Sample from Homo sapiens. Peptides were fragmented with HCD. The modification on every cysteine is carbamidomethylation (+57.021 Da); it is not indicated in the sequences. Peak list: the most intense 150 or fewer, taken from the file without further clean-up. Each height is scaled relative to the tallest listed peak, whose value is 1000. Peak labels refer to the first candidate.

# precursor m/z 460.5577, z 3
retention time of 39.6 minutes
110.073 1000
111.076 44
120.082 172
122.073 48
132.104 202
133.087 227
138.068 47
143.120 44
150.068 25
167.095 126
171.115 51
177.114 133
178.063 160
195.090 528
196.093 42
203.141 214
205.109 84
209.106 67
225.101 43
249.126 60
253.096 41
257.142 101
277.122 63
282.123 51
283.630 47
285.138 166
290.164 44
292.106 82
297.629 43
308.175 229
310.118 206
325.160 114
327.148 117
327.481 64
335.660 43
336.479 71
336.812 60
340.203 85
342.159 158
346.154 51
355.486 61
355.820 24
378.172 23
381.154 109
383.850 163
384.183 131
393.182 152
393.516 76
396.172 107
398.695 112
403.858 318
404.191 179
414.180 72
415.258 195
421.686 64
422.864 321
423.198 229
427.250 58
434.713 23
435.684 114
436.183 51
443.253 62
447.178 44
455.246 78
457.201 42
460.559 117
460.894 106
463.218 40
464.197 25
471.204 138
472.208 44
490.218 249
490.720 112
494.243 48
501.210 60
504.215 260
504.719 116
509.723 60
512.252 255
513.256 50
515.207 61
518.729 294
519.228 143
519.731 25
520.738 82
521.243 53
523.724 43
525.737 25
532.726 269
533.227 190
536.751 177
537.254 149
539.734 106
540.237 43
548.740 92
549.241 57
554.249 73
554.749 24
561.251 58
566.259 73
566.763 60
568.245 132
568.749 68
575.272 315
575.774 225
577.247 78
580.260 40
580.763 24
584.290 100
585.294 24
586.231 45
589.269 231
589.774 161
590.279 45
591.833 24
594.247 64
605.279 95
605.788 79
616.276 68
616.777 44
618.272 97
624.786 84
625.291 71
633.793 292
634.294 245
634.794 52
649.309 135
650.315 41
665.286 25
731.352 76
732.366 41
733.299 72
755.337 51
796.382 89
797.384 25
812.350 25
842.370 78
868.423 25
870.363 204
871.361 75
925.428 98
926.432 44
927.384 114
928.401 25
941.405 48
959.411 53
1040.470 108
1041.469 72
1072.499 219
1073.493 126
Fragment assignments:
132.104: y1
203.141: y2
340.203: y3
512.252: y5
649.309: y6
325.160: y6 2+
796.382: y7
398.695: y7 2+
1072.499: y9
536.751: y9 2+
605.279: y10 2+
403.858: y10 3+
633.793: y11 2+
422.864: y11 3+
171.115: b2
308.175: b3
455.246: b4
584.290: b5
731.352: b6
868.423: b7
434.713: b7 2+
1040.470: b9
520.738: b9 2+
589.269: b10 2+
624.786: b11 2+
494.243: y5-H2O
290.164: b3-H2O
580.260: b10-H2O 2+
143.120: a2
427.250: a4
460.559: precursor 3+
310.118: int(HGD)
342.159: int(GHF)
381.154: int(GDHA)
396.172: int(HFE-H2O)
414.180: int(HFE)
447.178: int(HGDH)
471.204: int(GHFE)
561.251: int(HFEF)
110.073: H immonium
120.082: F immonium
111.076: H immonium M+1
404.191: y10 3+ M+1
423.198: y11 3+ M+1
460.894: precursor 3+ M+1
472.208: int(GHFE) M+1
513.256: y5 M+1
521.243: b9 2+ M+1
537.254: y9 2+ M+1
580.763: b10-H2O 2+ M+1
585.294: b5 M+1
589.774: b10 2+ M+1
590.279: b10 2+ M+2
625.291: b11 2+ M+1
634.294: y11 2+ M+1
634.794: y11 2+ M+2
650.315: y6 M+1
797.384: y7 M+1
1041.469: b9 M+1
1073.493: y9 M+1
Likeliest peptide: IGHFEFHGDHAL
Chance of being right: 0.99
Theoretical neutral mass: 1378.6418 Da; Backbone bonds with an ion: 10 of 11; From protein: Integral membrane protein GPR180 (GPR180, Q86V85); Protein positions: 42-53; Protein's organism: Homo sapiens; Observed mass: 1378.651 Da; Stretches of unproven order: G8-D9